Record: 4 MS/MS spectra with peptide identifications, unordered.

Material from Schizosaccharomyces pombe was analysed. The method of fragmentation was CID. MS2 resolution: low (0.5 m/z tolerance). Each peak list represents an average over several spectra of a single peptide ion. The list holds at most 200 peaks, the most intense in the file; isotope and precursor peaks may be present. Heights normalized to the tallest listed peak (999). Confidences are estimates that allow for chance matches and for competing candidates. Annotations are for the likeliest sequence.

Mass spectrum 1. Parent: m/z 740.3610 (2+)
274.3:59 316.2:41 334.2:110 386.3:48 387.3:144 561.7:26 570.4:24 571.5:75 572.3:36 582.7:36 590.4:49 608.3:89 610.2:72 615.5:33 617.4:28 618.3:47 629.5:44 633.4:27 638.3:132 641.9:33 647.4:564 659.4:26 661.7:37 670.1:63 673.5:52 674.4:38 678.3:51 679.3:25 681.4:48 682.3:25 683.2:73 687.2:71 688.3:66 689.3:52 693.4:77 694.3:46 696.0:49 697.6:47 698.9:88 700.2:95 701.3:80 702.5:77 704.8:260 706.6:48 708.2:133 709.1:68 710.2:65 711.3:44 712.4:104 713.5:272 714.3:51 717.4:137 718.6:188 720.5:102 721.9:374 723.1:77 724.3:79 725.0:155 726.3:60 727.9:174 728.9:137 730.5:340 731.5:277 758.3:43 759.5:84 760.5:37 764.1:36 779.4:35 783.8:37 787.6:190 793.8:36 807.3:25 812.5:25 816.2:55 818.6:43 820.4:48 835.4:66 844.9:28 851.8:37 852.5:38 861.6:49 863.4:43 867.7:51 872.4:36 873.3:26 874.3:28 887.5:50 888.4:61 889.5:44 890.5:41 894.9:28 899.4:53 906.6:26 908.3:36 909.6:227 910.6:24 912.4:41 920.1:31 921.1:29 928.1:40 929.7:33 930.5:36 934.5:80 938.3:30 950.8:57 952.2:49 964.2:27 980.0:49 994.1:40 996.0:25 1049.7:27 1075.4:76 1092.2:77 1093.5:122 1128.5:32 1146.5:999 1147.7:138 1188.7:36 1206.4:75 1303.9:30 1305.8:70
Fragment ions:
274.3  y2+
316.2  b3-H2O+
334.2  b3+
387.3  y3+
571.5  y5+
647.4  y11++
693.4  b6+
787.6  y7+
909.6  b8+
910.6  b8+ isotope
934.5  y8+
1049.7  y9+
1075.4  b10-H2O+
1093.5  b10+
1146.5  y10+
1147.7  y10+ isotope
Possible identities:
1. GEM(+15.99)PDFSEALIVR (99%)
Calculated mass: 1478.7075 Da | Residues whose order the peaks leave open: G1-E2, S7-E8, A9-L10, V12-R13

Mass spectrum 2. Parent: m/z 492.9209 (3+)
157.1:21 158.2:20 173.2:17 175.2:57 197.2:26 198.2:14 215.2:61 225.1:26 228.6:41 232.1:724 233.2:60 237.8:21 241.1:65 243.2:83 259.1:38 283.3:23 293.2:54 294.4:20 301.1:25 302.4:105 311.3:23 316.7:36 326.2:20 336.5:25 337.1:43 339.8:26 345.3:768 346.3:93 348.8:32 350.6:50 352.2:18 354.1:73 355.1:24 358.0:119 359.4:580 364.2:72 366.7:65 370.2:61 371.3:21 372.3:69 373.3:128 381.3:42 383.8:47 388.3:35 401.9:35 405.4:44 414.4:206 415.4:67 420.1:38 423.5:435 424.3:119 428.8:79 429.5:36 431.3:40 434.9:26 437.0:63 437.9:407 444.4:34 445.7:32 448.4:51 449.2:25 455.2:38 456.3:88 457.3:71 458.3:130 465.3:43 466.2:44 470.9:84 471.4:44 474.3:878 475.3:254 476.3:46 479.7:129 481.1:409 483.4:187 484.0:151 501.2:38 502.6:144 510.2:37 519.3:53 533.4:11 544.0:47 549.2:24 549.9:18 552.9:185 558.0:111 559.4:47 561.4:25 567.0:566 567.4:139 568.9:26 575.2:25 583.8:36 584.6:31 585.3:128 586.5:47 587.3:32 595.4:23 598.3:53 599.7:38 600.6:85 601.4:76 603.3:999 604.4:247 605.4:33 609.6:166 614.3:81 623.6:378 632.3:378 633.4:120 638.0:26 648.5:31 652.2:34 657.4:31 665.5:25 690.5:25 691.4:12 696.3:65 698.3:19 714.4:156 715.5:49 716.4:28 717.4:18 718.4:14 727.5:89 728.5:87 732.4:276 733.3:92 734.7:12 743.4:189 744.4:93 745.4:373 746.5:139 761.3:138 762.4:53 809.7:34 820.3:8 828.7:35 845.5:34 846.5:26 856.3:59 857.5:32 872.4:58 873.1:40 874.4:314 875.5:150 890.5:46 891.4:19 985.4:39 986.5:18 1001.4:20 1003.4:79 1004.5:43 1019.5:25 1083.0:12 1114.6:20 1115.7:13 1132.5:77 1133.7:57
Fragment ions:
175.2  y1+
232.1  y2+
302.4  y5++
345.3  y3+
373.3  b6++
414.4  y7-H2O++
423.5  y7++
437.9  b7++
456.3  y4-H2O+
470.9  y8-H2O++
474.3  y4+
475.3  y4+ isotope
479.7  y8++
501.2  b4-H2O+
502.6  b8++
519.3  b4+
558.0  b9-H2O++
567.0  b9++
585.3  y5-H2O+
603.3  y5+
604.4  y5+ isotope
614.3  b5-H2O+ or b10-H2O++
623.6  b10++
632.3  b5+
633.4  b5+ isotope
732.4  y6+
733.3  y6+ isotope
745.4  b6+
746.5  b6+ isotope
845.5  y7+
874.4  b7+
875.5  b7+ isotope
1003.4  b8+
1004.5  b8+ isotope
1132.5  b9+
1133.7  b9+ isotope
Possible identities:
1. FYHAILEEELGR (99%)
Calculated mass: 1475.7409 Da | Residues whose order the peaks leave open: F1-A4

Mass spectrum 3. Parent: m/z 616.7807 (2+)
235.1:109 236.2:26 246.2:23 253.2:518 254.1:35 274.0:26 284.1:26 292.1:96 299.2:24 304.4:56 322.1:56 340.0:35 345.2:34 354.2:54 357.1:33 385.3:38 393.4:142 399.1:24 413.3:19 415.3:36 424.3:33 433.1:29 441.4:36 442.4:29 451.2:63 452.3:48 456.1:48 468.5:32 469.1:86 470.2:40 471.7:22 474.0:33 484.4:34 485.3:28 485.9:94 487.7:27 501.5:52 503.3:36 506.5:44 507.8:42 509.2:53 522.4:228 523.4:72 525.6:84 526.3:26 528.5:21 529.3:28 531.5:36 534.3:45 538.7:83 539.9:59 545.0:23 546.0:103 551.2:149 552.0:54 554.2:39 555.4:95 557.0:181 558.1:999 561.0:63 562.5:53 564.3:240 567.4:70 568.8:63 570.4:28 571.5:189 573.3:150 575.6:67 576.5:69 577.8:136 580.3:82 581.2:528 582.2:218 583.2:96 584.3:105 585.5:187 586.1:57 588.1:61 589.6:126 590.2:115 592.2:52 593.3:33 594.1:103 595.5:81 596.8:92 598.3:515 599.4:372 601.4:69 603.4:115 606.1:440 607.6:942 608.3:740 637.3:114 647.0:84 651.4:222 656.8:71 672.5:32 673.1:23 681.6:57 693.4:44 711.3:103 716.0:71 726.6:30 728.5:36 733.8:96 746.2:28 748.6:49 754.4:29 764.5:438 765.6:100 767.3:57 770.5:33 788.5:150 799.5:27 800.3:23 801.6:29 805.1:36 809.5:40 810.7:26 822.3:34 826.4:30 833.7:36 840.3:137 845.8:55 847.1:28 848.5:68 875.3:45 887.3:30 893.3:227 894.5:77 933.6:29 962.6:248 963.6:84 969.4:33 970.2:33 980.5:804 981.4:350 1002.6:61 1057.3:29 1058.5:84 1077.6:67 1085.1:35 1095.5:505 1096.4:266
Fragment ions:
235.1  b2-H2O+
246.2  y2+
253.2  b2+
322.1  b3-H2O+
393.4  y3+
451.2  b4-H2O+
469.1  b4+
522.4  y4+
523.4  y4+ isotope
564.3  b5-H2O+
607.6  parent-H2O++
651.4  y5+
693.4  b6-H2O+
711.3  b6+
764.5  y6+
765.6  y6+ isotope
840.3  b7+
893.3  y7+
962.6  y8-H2O+
963.6  y8-H2O+ isotope
969.4  b8-H2O+
980.5  y8+
981.4  y8+ isotope
1058.5  b9+
1095.5  y9+
1096.4  y9+ isotope
Possible identities:
1. HDSELEEFAR (99%)
Calculated mass: 1231.5469 Da | Residues whose order the peaks leave open: none

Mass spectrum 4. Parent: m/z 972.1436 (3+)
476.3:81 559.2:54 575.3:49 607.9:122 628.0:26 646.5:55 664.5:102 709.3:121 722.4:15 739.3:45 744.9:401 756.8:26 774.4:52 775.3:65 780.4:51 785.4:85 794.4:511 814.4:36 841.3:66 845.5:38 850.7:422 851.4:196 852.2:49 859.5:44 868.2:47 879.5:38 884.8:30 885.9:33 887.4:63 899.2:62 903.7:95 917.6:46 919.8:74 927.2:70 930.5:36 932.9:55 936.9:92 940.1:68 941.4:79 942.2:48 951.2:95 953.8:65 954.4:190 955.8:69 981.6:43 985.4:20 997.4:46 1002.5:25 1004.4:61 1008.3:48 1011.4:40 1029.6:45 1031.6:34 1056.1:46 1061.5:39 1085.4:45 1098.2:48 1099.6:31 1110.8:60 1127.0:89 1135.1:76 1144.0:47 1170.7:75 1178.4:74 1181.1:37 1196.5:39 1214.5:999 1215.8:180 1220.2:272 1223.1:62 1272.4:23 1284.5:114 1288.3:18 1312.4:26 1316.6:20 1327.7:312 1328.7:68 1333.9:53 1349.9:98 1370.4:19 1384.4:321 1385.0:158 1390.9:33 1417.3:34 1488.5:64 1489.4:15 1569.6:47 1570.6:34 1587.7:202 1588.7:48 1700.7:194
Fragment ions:
476.3  y4+
559.2  b6+
575.3  y5+
607.9  y11++
664.5  y12++
709.3  b15++
744.9  b16++
774.4  b9+
775.3  y7+
785.4  y15++ or b17-H2O++
794.4  b17++
850.7  b18++
903.7  y8+ or b10+
1004.4  y9+
1031.6  b11+
1099.6  y10-H2O+
1214.5  y11+
1220.2  b25++
1284.5  b26++
1327.7  y12+
1328.7  y12+ isotope
1384.4  b28++
1488.5  b16+
1489.4  b16+ isotope
1587.7  b17+
1588.7  b17+ isotope
1700.7  b18+
Possible identities:
1. GDATDVSGAEQTDVAAVLPITQEAVEEAK (99%)
Calculated mass: 2913.4091 Da | Residues whose order the peaks leave open: G1-V6, S7-A9, E10-Q11, T12-A15, P19-I20, T21-Q22, E23-A24, E27-A28